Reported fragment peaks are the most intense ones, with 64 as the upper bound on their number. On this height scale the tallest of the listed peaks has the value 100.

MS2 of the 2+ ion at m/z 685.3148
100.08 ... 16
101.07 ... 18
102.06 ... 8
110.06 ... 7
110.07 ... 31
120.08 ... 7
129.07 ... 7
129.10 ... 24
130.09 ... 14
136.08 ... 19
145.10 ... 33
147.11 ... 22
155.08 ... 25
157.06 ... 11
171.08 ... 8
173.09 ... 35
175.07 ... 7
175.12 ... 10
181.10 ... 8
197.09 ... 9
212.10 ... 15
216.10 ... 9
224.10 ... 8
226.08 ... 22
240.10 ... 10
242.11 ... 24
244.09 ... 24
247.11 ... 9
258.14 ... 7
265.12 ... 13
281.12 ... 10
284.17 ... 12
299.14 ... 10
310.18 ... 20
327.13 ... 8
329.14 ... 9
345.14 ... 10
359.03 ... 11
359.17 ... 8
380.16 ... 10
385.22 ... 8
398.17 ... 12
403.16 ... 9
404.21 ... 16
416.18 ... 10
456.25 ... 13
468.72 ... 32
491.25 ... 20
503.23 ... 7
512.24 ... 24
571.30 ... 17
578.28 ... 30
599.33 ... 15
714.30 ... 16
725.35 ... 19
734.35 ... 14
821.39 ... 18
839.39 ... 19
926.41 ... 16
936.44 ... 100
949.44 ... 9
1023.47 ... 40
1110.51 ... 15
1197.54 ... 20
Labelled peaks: 101.07: internal GA-CO, 102.06: Imm-E, 120.08: Imm-F, 129.07: internal GA, 129.10: y_1-H2O, 130.09: y_1-NH3, 145.10: a_2, 147.11: y_1, 155.08: b_2-H2O, 157.06: internal SS-H2O, 173.09: b_2, 175.07: internal SS, 212.10: internal PN, 216.10: internal SGA, 242.11: b_3-H2O, 258.14: y_2-H2O, 281.12: internal SPN-H2O, 299.14: internal SPN, 329.14: b_4-H2O, 345.14: internal SGAE, 359.17: internal PNF, 404.21: y_4, 416.18: b_5-H2O, 468.72: y_9^2, 491.25: y_5, 503.23: y_10-H2O^2, 512.24: y_10^2, 578.28: y_6, 725.35: y_7, 839.39: y_8, 936.44: y_9, 1023.47: y_10, 1110.51: y_11, 1197.54: y_12
Best hit: ATSSSPNFSSGAEK
Confidence: 0.99
Mods: none | Monoisotopic mass: 1368.6157 Da | Intensity explained: 62% | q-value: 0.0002 | Measured neutral mass: 1368.615 Da | Stretches of unproven order: A1-T2, G11-E13

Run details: Organism(s): Drosophila melanogaster. Protein digestion was performed with trypsin. Which instrument and fragmentation? Q Exactive and HCD.